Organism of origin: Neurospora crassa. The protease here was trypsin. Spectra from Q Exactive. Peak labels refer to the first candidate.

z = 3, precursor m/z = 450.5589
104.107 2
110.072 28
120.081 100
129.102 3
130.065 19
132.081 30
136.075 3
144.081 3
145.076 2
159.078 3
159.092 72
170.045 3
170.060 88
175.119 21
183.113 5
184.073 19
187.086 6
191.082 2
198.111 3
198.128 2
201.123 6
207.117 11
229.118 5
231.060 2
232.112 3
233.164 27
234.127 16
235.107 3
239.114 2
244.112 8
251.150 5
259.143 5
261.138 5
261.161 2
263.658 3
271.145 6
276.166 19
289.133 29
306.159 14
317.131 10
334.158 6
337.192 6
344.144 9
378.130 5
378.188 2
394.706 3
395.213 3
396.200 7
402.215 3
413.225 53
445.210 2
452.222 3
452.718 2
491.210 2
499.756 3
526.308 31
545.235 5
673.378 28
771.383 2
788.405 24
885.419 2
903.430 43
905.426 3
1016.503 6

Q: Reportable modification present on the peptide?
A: No, nothing to report.

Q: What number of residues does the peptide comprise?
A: 10 residues long.

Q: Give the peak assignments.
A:
y(1) +R: 175.119
y(2) +T: 276.166
y(3) +H: 413.225
y(3)^2+: 207.117
y(4) +L: 526.308
y(4)^2+: 263.658
y(5) +F: 673.378
y(5)^2+: 337.192
y(6) +D: 788.405
y(6)^2+: 394.706
y(7) +D: 903.430
y(7)^2+: 452.222
b(2) +WF: 334.158
y(2)-NH3: 259.143
y(3)-H2O: 395.213
y(3)-NH3: 396.200
y(3)-H2O^2+: 198.111
y(6)-NH3: 771.383
y(7)-H2O: 885.419
y(8)-H2O^2+: 499.756
a(2): 306.159
internal-LD-CO: 201.123
internal-LD: 229.118
internal-DD: 231.060
internal-FL-CO: 233.164
internal-HT: 239.114
internal-LH: 251.150
internal-FL: 261.161
internal-LDD: 344.144
internal-DDF: 378.130
internal-FLDD: 491.210
immonium H: 110.072
immonium F: 120.081
immonium W: 159.092

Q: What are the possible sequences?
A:
1. WFLDDFLHTR	near certain, 99%

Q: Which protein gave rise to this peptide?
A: Delta(24)-sterol reductase (NCU07072, Q7S6F1), residues 338 to 347.

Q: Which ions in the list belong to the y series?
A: y1, y2, y3, y4, y5, y6 and y7.

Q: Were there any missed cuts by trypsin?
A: No site was missed.

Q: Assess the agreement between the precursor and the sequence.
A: Against the calculated m/z of 450.5594, the error is -1.1 ppm.